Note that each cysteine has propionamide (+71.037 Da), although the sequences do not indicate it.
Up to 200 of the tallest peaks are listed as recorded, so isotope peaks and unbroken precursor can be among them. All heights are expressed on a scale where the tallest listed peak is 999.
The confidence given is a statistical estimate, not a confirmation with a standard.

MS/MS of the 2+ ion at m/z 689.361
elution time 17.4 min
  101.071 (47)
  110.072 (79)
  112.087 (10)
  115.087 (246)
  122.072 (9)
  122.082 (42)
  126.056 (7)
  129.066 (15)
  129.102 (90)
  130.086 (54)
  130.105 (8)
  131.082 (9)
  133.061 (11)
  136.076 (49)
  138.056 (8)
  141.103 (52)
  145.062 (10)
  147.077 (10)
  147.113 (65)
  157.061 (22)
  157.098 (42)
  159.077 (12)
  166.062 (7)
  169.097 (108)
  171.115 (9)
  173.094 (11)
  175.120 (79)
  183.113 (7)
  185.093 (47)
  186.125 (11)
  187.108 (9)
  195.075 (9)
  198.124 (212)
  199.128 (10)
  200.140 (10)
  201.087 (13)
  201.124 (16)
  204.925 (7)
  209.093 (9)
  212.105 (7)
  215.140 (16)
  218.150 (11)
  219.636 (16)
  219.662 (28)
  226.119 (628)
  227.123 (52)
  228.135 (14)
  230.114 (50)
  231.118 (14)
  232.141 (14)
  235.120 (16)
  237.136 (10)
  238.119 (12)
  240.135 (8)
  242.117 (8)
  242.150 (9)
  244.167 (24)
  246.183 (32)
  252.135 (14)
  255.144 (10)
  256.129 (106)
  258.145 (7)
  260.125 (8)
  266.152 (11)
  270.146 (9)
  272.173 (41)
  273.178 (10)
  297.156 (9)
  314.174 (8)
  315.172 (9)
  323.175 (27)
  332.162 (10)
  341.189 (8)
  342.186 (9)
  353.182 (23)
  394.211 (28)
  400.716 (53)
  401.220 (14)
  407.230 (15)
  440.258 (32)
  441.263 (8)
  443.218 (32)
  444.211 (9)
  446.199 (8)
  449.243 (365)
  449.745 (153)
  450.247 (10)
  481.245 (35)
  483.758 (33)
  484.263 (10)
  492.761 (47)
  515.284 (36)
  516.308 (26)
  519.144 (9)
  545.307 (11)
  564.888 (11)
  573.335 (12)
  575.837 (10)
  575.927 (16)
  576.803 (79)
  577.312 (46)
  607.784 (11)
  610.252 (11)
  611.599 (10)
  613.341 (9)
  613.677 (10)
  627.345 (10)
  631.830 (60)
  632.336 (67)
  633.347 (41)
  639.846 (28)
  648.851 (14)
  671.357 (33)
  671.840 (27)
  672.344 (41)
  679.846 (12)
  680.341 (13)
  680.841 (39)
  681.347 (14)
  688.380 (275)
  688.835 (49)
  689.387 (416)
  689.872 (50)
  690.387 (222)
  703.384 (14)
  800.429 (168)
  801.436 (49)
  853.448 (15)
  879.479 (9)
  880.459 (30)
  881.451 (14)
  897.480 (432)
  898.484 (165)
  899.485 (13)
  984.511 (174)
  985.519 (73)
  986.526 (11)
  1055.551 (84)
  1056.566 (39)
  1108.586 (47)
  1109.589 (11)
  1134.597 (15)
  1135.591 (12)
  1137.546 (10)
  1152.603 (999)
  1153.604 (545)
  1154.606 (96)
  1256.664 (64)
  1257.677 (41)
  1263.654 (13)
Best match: PQPASPPASTATPR
Match probability: 0.99
Not ruled out: none close
Chemical formula: C59H96N18O20
Theoretical neutral mass: 1376.7048 Da
Matched intensity: 65%
Backbone bonds with an ion: 10 of 13
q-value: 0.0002
Order not shown by the fragments: P1-Q2, T10-T12
Interpreted peaks: y_12 1152.603, b_2 226.119, y_12 isotope 1153.604, y_9 897.480, y_9++ 449.243, a_2 198.124, y_10 984.511, y_8 800.429, y_9 isotope 898.484, y_9++ isotope 449.745, internal PA 169.097, internal PAS 256.129, y_12 2nd isotope 1154.606, y_11 1055.551, y_12++ 576.803, y_1 175.120, y_10 isotope 985.519, y_6 632.336, y_13-H2O++ 631.830, y_8++ 400.716, internal PA-CO 141.103, b_2 isotope 227.123, y_8 isotope 801.436, Q immonium 101.071, internal SP 185.093, y_10++ 492.761, internal SP-CO 157.098, y_2 272.173, precursor-NH3++ 680.841, b_5 481.245, y_10-H2O++ 483.758, y_9-NH3 880.459, b_4 394.211, b_3 323.175, internal PASP 353.182, y_12-H2O 1134.597, precursor-NH3++ isotope 681.347, y_7 703.384, y_8++ isotope 401.220, internal ATP-H2O 252.135, y_13-NH3 1263.654, y_9 2nd isotope 899.485, internal PAS-H2O 238.119, internal AS 159.077, y_12-H2O isotope 1135.591, y_10 2nd isotope 986.526, internal PPA 266.152, y_5 545.307, internal TA 173.094, y_9++ 2nd isotope 450.247, a_2 isotope 199.128, y_2 isotope 273.178, R-NH3 immonium 112.087, y_2-NH3 255.144, y_10-H2O++ isotope 484.263, internal ATP 270.146, y_9-H2O 879.479, b_2-NH3 209.093, internal AS-CO 131.082, internal QPA 297.156, internal AST 260.125

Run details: Cleavage enzyme: trypsin. Run on Q Exactive.